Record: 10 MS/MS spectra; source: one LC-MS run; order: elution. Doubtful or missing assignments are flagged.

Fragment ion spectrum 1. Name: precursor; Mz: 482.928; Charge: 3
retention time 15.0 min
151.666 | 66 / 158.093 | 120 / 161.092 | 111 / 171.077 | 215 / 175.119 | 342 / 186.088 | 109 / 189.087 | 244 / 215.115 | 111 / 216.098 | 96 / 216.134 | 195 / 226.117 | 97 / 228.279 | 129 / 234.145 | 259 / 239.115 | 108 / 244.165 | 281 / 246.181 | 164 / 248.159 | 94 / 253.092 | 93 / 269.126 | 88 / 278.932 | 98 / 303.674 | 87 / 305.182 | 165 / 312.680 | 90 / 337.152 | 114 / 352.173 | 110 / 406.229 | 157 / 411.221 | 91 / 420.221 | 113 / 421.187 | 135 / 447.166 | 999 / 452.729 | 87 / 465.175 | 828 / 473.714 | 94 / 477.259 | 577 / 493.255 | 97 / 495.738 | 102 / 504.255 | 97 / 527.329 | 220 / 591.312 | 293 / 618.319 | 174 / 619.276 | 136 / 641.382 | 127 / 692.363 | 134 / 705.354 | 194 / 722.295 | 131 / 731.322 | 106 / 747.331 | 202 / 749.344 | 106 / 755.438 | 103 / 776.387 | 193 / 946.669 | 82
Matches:
#1 RKLENNTNATASK - almost certain, 99%
Mods: none | Chemical formula: C58H103N21O22 | Theoretical neutral mass: 1445.7587 Da
Ions assigned: 216.13 y2-H2O, 234.15 y2, 305.18 y3, 312.68 b5-NH3++, 406.23 y4, 420.22 b7-NH3++, 477.26 y5, 527.33 b4, 591.31 y6, 641.38 b5, 692.36 y7

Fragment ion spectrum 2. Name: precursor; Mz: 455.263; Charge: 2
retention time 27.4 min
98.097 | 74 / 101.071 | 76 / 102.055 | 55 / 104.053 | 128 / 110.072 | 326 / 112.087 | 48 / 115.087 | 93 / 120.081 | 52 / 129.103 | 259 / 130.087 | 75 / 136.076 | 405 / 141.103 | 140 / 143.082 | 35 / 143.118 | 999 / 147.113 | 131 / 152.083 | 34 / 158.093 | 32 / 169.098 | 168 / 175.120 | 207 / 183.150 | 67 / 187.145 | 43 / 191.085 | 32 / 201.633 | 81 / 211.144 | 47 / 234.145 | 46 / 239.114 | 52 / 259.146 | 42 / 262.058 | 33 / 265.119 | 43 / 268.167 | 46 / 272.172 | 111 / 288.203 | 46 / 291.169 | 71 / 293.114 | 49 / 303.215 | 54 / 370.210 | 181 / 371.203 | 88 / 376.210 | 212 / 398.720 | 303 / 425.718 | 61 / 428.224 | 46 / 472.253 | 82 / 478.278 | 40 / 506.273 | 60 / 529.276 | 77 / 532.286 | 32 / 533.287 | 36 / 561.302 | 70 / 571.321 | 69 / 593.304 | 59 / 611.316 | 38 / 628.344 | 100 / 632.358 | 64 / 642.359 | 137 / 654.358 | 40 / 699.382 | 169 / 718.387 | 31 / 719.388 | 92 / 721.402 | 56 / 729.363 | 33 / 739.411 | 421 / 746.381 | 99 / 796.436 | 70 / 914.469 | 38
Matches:
#1 IPGDAPALR - more likely than not, 70%
Ions assigned: 112.09 Imm-R-NH3, 158.09 y1-NH3, 175.12 y1, 183.15 a2, 211.14 b2, 268.17 b3, 288.20 y2, 398.72 y8++, 642.36 y6, 699.38 y7, 796.44 y8

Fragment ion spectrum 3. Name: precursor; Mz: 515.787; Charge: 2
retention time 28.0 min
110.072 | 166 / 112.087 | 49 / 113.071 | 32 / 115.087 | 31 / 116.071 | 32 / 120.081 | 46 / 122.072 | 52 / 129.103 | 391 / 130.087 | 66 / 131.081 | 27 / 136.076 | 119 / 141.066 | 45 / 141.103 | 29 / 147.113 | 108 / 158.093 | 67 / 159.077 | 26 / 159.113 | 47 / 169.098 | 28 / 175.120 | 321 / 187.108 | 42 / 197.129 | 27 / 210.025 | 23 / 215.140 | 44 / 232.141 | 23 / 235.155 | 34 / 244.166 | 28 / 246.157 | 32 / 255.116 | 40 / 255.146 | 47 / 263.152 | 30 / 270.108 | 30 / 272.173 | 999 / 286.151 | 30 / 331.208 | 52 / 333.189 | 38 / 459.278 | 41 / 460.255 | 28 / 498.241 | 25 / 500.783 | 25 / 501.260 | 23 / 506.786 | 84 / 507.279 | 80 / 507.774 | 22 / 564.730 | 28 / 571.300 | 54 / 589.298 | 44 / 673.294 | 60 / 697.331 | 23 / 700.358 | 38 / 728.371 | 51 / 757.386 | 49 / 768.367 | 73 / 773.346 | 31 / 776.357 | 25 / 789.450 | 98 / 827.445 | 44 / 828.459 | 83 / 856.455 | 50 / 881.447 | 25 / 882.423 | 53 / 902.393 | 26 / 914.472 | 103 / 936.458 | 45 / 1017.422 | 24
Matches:
#1 VSVREEGVR - highly likely, 95%
Mods: none | Chemical formula: C42H75N15O15 | Theoretical neutral mass: 1029.5567 Da
Ions assigned: 112.09 Imm-R-NH3, 158.09 y1-NH3, 159.11 a2, 169.10 b2-H2O, 175.12 y1, 187.11 b2, 286.15 y5-H2O++, 331.21 y3, 460.26 y4, 506.79 prec-H2O++, 507.28 prec-NH3++, 589.30 y5, 700.36 b6, 728.37 y6-NH3, 757.39 b7, 827.45 y7-NH3, 828.46 a8, 856.46 b8, 914.47 y8-NH3

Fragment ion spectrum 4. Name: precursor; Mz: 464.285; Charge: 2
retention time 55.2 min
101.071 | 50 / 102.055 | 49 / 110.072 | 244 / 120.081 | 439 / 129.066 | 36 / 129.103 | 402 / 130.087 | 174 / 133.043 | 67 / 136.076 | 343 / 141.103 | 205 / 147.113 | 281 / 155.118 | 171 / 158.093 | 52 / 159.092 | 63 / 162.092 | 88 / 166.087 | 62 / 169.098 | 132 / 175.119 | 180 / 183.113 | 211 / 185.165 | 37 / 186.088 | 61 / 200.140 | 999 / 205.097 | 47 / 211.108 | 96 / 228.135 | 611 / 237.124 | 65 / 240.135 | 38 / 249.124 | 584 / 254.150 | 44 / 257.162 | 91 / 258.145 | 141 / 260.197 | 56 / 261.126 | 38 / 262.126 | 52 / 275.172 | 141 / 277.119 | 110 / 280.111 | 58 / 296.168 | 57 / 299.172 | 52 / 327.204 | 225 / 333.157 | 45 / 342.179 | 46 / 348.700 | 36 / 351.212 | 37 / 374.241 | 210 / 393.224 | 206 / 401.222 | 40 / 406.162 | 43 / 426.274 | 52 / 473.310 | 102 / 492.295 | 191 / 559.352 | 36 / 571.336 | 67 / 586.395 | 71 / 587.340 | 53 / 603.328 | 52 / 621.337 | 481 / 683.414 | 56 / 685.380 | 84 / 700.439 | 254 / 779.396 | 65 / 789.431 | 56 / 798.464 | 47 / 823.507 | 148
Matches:
#1 NINLVVQK - highly likely, 95%
Mods: none | Chemical formula: C41H74N12O12 | Theoretical neutral mass: 926.5549 Da
Ions assigned: 101.07 Imm-Q, 129.10 y1-H2O, 130.09 y1-NH3, 147.11 y1, 200.14 a2, 211.11 b2-NH3, 228.14 b2, 257.16 y2-H2O, 258.15 y2-NH3, 275.17 y2, 327.20 int. NLV, 342.18 b3, 374.24 y3, 426.27 int. NLVV, 473.31 y4, 586.40 y5, 683.41 y6-NH3, 700.44 y6

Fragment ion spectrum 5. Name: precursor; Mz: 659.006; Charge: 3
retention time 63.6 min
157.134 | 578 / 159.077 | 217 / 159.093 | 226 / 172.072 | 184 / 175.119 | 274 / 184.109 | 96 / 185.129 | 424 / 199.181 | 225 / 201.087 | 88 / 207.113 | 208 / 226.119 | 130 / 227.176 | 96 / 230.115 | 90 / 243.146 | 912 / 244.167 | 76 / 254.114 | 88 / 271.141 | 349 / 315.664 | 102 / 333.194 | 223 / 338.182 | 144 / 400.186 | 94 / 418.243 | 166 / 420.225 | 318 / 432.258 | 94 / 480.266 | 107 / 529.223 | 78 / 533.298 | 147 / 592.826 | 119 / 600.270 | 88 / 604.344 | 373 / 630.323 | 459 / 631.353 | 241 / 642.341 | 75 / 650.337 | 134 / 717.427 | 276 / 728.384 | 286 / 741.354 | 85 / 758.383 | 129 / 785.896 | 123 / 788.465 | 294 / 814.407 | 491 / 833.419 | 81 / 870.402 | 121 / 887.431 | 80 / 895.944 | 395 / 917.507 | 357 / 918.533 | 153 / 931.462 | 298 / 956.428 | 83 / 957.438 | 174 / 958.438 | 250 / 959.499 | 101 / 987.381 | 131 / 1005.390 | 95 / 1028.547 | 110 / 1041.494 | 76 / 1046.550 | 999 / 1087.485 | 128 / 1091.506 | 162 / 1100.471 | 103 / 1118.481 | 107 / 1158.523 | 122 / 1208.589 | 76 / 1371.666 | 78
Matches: no reliable match

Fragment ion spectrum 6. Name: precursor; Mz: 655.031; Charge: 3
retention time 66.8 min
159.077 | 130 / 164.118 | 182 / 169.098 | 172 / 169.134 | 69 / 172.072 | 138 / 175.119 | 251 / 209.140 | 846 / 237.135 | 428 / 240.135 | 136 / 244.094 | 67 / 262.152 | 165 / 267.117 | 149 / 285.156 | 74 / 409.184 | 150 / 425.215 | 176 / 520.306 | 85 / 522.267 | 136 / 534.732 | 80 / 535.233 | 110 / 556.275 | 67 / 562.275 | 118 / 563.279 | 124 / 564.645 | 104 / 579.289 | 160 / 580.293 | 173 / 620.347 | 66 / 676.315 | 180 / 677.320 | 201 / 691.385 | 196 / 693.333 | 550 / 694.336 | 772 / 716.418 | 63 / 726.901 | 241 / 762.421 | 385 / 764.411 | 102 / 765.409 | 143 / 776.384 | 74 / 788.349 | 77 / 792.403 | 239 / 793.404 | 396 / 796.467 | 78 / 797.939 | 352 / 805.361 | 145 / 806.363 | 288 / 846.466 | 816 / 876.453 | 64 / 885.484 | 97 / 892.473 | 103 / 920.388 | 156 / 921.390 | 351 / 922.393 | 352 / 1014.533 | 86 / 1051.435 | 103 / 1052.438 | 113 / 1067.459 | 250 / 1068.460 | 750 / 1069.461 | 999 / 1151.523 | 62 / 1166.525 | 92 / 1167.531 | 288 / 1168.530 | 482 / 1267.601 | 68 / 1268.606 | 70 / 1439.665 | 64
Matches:
#1 SALPAAAAAAESRPTAPVVGR - almost certain, 99%
Mods: none | Chemical formula: C84H143N27O27 | Theoretical neutral mass: 1962.0647 Da
Ions assigned: 159.08 b2, 175.12 y1, 520.31 y10++, 564.65 y18+++, 620.35 y12++, 691.39 y14++, 726.90 y15++, 762.42 y16++, 796.47 y8, 797.94 y17++, 846.47 y18++

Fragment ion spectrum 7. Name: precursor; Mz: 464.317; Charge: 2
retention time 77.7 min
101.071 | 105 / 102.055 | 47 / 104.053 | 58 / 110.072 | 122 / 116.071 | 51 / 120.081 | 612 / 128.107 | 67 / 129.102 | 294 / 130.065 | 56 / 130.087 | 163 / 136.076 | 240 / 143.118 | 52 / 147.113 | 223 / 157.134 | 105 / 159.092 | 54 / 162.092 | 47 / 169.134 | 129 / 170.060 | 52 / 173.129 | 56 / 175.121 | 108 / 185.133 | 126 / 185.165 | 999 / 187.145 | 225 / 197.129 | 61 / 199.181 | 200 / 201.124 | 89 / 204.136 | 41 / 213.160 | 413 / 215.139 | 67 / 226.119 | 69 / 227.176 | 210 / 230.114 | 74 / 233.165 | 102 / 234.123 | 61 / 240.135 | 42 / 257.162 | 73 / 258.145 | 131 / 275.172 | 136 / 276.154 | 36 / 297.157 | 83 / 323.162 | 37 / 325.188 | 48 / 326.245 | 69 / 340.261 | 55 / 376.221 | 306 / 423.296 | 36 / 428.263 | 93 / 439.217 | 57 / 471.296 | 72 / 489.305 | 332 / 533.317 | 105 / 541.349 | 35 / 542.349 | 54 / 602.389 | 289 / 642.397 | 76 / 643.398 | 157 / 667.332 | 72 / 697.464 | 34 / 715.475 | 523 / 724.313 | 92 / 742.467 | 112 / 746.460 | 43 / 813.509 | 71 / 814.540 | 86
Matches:
#1 LVIILTQK - almost certain, 99%
Mods: none | Chemical formula: C44H82N10O11 | Theoretical neutral mass: 926.6165 Da
Ions assigned: 101.07 Imm-Q, 129.10 y1-H2O, 130.09 y1-NH3, 147.11 y1, 185.17 a2, 187.15 int. LT-CO, 197.13 int. LT-H2O, 199.18 int. II-CO, 213.16 b2, 215.14 int. LT, 227.18 int. II, 230.11 int. TQ, 257.16 y2-H2O, 258.15 y2-NH3, 275.17 y2, 326.25 b3, 340.26 int. IIL, 376.22 y3, 471.30 y4-H2O, 489.31 y4, 602.39 y5, 697.46 y6-H2O, 715.48 y6, 814.54 y7

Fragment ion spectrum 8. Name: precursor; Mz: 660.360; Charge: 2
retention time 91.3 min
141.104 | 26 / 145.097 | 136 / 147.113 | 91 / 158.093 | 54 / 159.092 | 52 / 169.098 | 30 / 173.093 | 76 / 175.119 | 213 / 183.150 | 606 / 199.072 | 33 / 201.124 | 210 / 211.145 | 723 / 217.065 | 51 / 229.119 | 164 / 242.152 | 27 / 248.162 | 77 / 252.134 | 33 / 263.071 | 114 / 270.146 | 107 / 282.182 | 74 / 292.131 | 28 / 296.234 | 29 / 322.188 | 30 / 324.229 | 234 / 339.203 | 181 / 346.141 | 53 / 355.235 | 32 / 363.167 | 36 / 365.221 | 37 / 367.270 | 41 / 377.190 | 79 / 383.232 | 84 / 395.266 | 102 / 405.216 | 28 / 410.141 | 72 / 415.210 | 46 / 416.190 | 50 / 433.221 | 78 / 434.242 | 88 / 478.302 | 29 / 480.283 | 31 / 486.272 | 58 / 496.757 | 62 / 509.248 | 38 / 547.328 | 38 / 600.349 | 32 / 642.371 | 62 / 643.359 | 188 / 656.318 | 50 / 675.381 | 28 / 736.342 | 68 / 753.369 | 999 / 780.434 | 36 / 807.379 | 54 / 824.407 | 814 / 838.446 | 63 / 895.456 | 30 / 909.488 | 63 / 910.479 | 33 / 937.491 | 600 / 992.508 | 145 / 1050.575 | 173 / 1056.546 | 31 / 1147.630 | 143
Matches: no confident match

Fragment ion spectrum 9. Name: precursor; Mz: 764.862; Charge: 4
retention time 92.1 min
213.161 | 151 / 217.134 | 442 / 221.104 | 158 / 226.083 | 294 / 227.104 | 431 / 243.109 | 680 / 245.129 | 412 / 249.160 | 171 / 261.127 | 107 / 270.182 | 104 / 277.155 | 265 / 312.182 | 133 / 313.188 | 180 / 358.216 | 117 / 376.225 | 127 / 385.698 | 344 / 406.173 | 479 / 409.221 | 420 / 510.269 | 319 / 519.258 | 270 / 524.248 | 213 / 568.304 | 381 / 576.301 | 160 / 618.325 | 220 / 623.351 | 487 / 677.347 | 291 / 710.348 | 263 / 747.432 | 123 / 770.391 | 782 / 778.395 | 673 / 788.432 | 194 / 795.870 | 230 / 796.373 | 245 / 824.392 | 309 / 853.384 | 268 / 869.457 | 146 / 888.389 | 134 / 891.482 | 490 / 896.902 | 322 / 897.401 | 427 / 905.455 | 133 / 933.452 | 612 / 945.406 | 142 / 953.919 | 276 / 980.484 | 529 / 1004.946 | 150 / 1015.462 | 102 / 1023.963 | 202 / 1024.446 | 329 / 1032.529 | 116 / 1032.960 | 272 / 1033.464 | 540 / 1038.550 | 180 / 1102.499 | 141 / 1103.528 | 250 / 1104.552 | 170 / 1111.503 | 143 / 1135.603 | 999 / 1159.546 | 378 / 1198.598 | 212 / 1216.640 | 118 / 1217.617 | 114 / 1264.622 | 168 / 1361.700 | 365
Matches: none found
Some peaks fit a peptide that may have been co-isolated: HTTGILM[Oxidation]YPEPFITTTAAGEK (3+, m/z 765.39): 510.27 b5, 576.30 y6, 623.35 b6, 677.35 y7, 770.39 b7, 778.40 y8, 891.48 y9, 933.45 b8, 1038.55 y10, 1135.60 y11, 1159.55 b10, 1361.70 y13

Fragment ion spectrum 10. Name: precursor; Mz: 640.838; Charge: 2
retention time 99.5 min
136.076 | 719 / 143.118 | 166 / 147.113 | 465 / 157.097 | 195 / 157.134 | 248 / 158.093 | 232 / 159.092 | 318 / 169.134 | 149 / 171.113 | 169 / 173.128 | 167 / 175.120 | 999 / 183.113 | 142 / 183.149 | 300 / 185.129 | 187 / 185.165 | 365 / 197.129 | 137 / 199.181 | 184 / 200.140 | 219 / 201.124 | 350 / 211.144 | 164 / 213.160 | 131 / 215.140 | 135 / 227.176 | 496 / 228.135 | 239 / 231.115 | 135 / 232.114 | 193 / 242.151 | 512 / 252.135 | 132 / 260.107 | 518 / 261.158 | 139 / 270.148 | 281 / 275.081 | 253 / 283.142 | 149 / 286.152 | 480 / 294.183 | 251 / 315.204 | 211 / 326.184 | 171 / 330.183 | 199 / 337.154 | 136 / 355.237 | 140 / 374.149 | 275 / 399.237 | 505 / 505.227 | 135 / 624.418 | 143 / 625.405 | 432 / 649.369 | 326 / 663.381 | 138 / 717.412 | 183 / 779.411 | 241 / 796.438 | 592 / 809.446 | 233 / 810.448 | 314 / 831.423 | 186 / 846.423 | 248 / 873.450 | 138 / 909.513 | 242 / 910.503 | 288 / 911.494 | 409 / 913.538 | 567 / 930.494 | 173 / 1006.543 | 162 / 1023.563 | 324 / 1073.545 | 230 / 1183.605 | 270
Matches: no confident match

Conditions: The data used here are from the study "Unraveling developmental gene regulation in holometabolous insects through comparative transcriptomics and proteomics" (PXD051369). The sample was taken from Bombyx mori. The sample: material: whole animal; time: pupa, day 3 post-pupation; stage: pupa. The proteins were cleaved with trypsin. The instrument was Orbitrap Exploris 480, and the fragmentation method was HCD.